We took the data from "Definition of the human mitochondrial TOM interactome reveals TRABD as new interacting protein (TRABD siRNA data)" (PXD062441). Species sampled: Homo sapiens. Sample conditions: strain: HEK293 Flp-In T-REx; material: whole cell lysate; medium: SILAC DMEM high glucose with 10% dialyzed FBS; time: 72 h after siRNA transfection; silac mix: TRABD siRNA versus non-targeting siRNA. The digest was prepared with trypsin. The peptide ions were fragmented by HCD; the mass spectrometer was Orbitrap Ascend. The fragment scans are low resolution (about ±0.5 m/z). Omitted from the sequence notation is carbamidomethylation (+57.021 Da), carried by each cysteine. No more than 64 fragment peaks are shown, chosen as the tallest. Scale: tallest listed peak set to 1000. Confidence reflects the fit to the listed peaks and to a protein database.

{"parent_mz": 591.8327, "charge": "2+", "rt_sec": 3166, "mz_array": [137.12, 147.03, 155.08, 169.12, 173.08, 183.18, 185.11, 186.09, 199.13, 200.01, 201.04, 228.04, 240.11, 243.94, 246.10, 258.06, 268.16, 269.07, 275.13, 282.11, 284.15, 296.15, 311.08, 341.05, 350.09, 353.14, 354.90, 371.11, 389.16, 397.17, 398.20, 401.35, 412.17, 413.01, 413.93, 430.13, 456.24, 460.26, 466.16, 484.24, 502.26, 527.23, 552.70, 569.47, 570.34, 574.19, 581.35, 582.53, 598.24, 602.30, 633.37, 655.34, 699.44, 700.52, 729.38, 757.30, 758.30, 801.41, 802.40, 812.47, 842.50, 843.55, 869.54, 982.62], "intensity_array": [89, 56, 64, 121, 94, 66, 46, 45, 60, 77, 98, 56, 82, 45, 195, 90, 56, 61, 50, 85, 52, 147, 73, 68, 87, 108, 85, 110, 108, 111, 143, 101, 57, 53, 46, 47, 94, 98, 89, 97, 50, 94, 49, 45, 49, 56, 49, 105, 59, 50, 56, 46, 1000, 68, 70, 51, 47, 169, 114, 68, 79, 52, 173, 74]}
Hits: {"EALGIPAAASFK(+8.01)": "99%"}
Mods: a heavy SILAC label on K12; Precursor error: -2.3 ppm; Explained intensity: 50%; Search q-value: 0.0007; Precursor neutral mass: 1181.651 Da; Stretches of unproven order: S10-F11
Fragment annotation: y1 (155.08), y3 (389.16), y4 (460.26), y6 (602.30), y7 (699.44), y7(2+) (350.09), y8 (812.47), y9 (869.54), y10 (982.62), y11(2+) (527.23), b2 (201.04), b4 (371.11), b5 (484.24), b6 (581.35), y1-H2O (137.12), y2-H2O (284.15), b2-H2O (183.18), b3-H2O (296.15), b4-H2O (353.14), b5-H2O (466.16), a2 (173.08), a5 (456.24), y7 iso1 (700.52)